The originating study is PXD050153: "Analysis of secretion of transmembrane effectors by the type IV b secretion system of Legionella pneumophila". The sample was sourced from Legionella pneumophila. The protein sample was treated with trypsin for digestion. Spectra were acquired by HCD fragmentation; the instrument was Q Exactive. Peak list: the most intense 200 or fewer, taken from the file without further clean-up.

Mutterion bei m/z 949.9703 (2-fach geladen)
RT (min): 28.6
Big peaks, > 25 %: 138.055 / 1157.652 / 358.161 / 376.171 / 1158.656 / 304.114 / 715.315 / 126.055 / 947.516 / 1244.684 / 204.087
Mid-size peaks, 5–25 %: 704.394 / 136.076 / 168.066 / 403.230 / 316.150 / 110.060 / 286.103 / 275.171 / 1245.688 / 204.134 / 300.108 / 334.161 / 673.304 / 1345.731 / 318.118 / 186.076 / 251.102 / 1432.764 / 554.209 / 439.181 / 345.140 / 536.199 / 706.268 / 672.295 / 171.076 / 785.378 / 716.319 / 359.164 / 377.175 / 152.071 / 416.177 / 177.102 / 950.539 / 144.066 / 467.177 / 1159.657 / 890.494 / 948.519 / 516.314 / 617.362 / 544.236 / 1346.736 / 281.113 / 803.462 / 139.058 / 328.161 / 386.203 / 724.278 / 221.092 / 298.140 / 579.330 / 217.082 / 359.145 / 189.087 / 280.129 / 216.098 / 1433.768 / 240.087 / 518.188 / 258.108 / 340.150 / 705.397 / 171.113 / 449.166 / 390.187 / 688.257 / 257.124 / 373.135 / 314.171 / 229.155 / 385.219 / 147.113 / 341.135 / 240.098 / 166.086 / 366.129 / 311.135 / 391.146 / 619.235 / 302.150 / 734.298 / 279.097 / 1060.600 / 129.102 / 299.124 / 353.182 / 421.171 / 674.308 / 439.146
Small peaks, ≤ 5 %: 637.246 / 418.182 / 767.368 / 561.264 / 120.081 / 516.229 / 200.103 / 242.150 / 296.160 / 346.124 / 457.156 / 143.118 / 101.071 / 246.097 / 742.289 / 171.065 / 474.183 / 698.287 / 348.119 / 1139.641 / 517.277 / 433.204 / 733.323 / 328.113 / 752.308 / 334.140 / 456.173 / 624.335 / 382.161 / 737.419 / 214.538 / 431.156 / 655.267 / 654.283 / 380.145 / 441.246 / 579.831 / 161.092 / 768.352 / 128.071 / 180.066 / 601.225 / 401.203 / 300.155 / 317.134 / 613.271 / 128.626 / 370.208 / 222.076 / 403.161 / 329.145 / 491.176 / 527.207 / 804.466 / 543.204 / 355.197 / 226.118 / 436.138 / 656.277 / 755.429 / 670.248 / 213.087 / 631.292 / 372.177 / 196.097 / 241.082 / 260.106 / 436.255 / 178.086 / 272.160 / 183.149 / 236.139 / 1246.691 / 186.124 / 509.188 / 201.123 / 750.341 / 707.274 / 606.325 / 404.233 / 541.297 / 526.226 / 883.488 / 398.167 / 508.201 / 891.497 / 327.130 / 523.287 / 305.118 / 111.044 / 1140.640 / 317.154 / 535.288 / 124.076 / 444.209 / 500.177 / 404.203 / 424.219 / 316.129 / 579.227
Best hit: STDYSTSPLGSVSTIQAGK, probability 99%
Mods: none; Precursor mass error: -0.4 ppm; Bonds covered: 17 of 18; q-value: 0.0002; Peptide ends: one end was not made by the enzyme
Peak annotations: [(101.07, "imm(Q)"), (129.10, "y1-H2O"), (136.08, "imm(Y)"), (147.11, "y1"), (161.09, "a2"), (171.08, "b2-H2O"), (186.12, "y2-H2O"), (189.09, "b2"), (204.13, "y2"), (257.12, "internal-QAG"), (275.17, "y3"), (286.10, "b3-H2O"), (304.11, "b3"), (305.12, "b3 isotope"), (348.12, "internal-DYS-H2O"), (355.20, "internal-SPLG"), (366.13, "internal-DYS"), (370.21, "internal-IQAG"), (380.15, "internal-TDY"), (385.22, "y4-H2O"), (386.20, "y4-NH3"), (403.23, "y4"), (404.23, "y4 isotope"), (439.18, "a4"), (449.17, "b4-H2O"), (467.18, "b4"), (516.31, "y5"), (536.20, "b5-H2O"), (541.30, "internal-PLGSVS"), (554.21, "b5"), (579.33, "y12++"), (579.83, "y12++ isotope"), (617.36, "y6"), (637.25, "b6-H2O"), (704.39, "y7"), (705.40, "y7 isotope"), (724.28, "b7-H2O"), (742.29, "b7"), (803.46, "y8"), (804.47, "y8 isotope"), (890.49, "y9"), (891.50, "y9 isotope"), (947.52, "y10"), (948.52, "y10 isotope"), (1060.60, "y11"), (1139.64, "y12-H2O"), (1140.64, "y12-H2O isotope"), (1157.65, "y12"), (1158.66, "y12 isotope"), (1159.66, "y12 2nd isotope"), (1244.68, "y13"), (1245.69, "y13 isotope"), (1246.69, "y13 2nd isotope"), (1345.73, "y14"), (1346.74, "y14 isotope"), (1432.76, "y15"), (1433.77, "y15 isotope")]